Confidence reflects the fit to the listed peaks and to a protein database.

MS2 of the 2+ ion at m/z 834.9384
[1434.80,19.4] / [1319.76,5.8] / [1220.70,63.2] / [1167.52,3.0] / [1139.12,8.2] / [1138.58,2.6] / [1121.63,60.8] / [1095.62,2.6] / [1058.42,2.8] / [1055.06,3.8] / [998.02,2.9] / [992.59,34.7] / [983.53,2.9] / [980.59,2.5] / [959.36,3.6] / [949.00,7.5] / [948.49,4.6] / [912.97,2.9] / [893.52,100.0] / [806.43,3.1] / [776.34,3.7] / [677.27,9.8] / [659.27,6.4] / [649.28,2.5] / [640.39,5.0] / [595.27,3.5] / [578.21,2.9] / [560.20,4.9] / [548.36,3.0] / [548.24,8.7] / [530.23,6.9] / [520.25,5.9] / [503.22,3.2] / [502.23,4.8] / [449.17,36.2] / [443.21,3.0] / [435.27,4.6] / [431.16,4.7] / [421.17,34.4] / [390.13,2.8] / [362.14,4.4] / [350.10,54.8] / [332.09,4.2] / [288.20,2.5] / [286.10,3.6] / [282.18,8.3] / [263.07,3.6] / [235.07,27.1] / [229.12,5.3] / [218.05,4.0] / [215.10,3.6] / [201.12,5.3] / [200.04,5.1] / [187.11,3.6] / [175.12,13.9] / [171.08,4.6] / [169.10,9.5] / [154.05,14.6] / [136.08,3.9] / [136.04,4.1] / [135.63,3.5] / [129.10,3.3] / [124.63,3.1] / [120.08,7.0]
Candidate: SM[Oxidation]DVVEVPTFLFIR 0.99
Modified residues: oxidation on M2
Theoretical neutral mass: 1667.8593 Da
Matched intensity: 79%
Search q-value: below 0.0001
Observed mass: 1667.862 Da
Matched peaks:
120.08  immonium F
171.08  b2-CH4SO
175.12  y1
187.11  internal-DV-CO
201.12  internal-VE-CO
215.10  internal-DV
229.12  internal-VE
235.07  b2
263.07  internal-M[Oxidation]D
286.10  b3-CH4SO
288.20  y2
332.09  b3-H2O
350.10  b3
362.14  internal-M[Oxidation]DV
421.17  a4
431.16  b4-H2O
435.27  y3
443.21  internal-DVVE
449.17  b4
530.23  b5-H2O
548.24  b5
548.36  y4
649.28  a6
659.27  b6-H2O
677.27  b6
776.34  b7
893.52  y7
992.59  y8
1121.63  y9
1220.70  y10
1319.76  y11
1434.80  y12

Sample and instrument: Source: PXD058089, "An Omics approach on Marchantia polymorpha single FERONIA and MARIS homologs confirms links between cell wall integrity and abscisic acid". Organism of origin: Marchantia polymorpha. Conditions of this sample: run type: fraction series; material: thallus with rhizoids; pooled conditions: Tak-1, Tak-2, Mpfer-1, Mpmri-1; extract: strong cation exchange fractionation; fraction: SCX fraction 8. The peptides come from proteins digested with trypsin. These are HCD spectra acquired on Q Exactive Plus.